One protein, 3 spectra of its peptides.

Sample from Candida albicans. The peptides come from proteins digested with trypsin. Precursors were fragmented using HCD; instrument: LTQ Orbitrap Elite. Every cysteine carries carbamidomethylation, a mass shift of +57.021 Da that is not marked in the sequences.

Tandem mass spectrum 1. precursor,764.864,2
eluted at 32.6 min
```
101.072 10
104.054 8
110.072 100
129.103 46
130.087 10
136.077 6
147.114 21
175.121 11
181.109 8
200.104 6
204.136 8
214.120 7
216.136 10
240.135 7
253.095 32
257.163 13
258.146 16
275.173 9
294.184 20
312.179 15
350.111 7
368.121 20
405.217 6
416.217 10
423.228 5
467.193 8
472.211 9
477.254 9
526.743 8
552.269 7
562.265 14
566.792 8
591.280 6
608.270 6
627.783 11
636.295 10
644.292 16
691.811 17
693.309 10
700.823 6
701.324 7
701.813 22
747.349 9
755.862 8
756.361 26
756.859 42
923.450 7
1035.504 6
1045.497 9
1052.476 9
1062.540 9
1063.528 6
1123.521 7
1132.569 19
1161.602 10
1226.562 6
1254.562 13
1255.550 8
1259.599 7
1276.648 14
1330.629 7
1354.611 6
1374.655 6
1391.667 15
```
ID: HDDVSNRVEAMQK
Posterior probability: 0.99
Matched peaks:
y1: 147.114
y2: 275.173
y4: 477.254
y9: 1062.540
y10: 1161.602
y11: 1276.648
y12: 1391.667
b2: 253.095
b3: 368.121
b4: 467.193
b8: 923.450
b9: 1052.476
b9^2+: 526.743
b10: 1123.521
b10^2+: 562.265
b11: 1254.562
b11^2+: 627.783
b12^2+: 691.811
y1-H2O: 129.103
y1-NH3: 130.087
y2-H2O: 257.163
y2-NH3: 258.146
y11-NH3: 1259.599
y12-NH3: 1374.655
b3-H2O: 350.111
a11: 1226.562
precursor-H2O^2+: 755.862
precursor-NH3^2+: 756.361
Q immonium: 101.072
M immonium: 104.054
H immonium: 110.072
precursor-NH3^2+ isotope: 756.859

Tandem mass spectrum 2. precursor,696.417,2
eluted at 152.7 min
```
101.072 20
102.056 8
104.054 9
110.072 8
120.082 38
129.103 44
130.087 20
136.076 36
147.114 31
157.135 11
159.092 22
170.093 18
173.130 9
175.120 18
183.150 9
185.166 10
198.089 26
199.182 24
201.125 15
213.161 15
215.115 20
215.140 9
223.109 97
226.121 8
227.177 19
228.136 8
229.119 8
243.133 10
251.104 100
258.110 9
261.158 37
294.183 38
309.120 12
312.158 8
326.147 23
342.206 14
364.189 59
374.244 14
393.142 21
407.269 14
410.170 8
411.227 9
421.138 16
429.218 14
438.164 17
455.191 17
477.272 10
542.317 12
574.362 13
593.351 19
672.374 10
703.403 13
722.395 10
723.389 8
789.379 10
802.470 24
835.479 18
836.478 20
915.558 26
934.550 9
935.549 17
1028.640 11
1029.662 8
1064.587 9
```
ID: SYLILVESLINK
Posterior probability: 0.99
Matched peaks:
y1: 147.114
y2: 261.158
y3: 374.244
y5: 574.362
y6: 703.403
y7: 802.470
y8: 915.558
y9: 1028.640
b2: 251.104
b3: 364.189
b4: 477.272
y1-H2O: 129.103
y1-NH3: 130.087
a2: 223.109
internal-LVE: 342.206
E immonium: 102.056
Y immonium: 136.076

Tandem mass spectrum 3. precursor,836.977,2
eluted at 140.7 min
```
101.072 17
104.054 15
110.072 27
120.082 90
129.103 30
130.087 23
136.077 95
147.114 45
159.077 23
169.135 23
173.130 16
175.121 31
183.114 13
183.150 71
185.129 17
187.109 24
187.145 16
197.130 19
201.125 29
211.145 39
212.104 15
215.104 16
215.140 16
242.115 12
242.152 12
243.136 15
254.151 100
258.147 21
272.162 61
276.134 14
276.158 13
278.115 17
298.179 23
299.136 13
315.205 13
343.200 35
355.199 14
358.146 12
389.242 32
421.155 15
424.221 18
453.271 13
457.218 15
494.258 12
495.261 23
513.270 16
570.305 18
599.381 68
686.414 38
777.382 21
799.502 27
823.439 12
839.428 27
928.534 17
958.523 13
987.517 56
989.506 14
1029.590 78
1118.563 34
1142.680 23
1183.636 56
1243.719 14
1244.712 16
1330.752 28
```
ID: ASLASTITELSPILEK
Posterior probability: 0.99
Matched peaks:
y1: 147.114
y2: 276.158
y3: 389.242
y5: 599.381
y6: 686.414
y7: 799.502
y8: 928.534
y9: 1029.590
y10: 1142.680
y11: 1243.719
y12: 1330.752
b2: 159.077
b3: 272.162
b4: 343.200
y1-H2O: 129.103
y1-NH3: 130.087
y2-H2O: 258.147
b3-H2O: 254.151
b6-H2O: 513.270
a4: 315.205
internal-SL-CO: 173.130
internal-SL-H2O: 183.114
internal-LA: 185.129
internal-TI-CO: 187.145
internal-TI-H2O: 197.130
internal-SL: 201.125
internal-TI: 215.140
internal-EL: 243.136
internal-LSP: 298.179
internal-PILE: 453.271
y11 isotope: 1244.712
Probably mixed in: LPMEVIGTYNPIPVPLSGNDSGLK [z=3] - b2 211.145, y8 777.382, y10 987.517, b10 1118.563, y12 1183.636

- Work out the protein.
  Protein phosphatase 2A structural subunit (TPD3, Q5ADN1).

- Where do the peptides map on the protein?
  HDDVSNRVEAMQK (20-32), ASLASTITELSPILEK (360-375), SYLILVESLINK (579-590).

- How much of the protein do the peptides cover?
  The peptides include 41 of the 643 residues of the protein (6%).